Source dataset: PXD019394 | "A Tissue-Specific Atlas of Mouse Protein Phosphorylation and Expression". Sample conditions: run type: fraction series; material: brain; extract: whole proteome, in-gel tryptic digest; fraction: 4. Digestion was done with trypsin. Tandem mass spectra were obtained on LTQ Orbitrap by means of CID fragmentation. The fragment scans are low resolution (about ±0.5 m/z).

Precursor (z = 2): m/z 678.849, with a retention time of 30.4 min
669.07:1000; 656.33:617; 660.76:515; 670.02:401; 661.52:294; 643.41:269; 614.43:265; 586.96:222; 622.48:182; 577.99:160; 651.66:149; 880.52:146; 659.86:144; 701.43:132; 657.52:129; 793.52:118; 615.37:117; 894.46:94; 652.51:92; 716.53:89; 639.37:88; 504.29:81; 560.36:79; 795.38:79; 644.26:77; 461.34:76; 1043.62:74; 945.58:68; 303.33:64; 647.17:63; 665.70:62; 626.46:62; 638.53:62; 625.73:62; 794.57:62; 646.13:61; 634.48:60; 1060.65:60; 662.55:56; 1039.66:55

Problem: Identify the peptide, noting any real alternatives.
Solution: IAEYSHPQLGGGK (99%)

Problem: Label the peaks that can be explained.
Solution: y7 = 656.33, y8 +H = 793.52, y9 +S = 880.52, y10 +Y = 1043.62, y11 2+ +E = 586.96, y12 2+ +A = 622.48, b6 = 701.43, b9 +PQL = 1039.66, y7-NH3 = 639.37, y7 iso1 = 657.52, y8 iso1 = 794.57

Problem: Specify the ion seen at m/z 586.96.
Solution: m/z 586.96 is assigned as y11 2+, that is, the last 11 residues (EYSHPQLGGGK), charge 2+.

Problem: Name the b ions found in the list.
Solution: b6 and b9.

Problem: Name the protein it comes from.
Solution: Protocadherin 17 (Pcdh17, Q5HZI5), residues 742 to 754.

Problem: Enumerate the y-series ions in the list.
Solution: y7, y8, y9, y10, y11 and y12.